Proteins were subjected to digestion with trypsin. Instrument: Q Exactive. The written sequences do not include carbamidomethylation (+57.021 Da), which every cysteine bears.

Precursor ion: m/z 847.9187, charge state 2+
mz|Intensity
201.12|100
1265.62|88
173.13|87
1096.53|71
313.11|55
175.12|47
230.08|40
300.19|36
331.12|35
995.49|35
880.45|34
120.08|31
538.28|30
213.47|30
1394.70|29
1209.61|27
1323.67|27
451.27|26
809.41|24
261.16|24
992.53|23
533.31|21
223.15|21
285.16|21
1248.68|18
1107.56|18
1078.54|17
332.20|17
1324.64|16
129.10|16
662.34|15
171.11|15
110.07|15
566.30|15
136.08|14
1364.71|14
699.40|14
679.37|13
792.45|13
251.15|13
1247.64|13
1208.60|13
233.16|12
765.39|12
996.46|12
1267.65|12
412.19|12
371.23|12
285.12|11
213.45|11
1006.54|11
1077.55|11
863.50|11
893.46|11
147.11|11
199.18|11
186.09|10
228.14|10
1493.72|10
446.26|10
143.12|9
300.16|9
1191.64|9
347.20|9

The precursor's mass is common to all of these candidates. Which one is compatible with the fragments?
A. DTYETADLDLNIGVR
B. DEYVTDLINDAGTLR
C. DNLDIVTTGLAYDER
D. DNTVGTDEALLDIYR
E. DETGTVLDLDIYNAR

Candidate D: DNTVGTDEALLDIYR.

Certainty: 99%
Ion assignments: 136.08 -> imm(Y); 175.12 -> y1+; 230.08 -> b2+; 313.11 -> b3-H2O+; 331.12 -> b3+; 412.19 -> b4-H2O+; 451.27 -> y3+; 566.30 -> y4+; 662.34 -> y5-NH3+; 679.37 -> y5+; 792.45 -> y6+; 863.50 -> y7+; 992.53 -> y8+; 1107.56 -> y9+; 1208.60 -> y10+; 1247.64 -> y11-H2O+; 1265.62 -> y11+; 1364.71 -> y12+
Apparently also in the isolation window: TVVANLTDAFEGSTIR/2 at m/z 847.44, with 201.12 -> b2+; 300.19 -> b3+; 699.40 -> b7+; 809.41 -> y7+; 880.45 -> y8+; 1209.61 -> y11+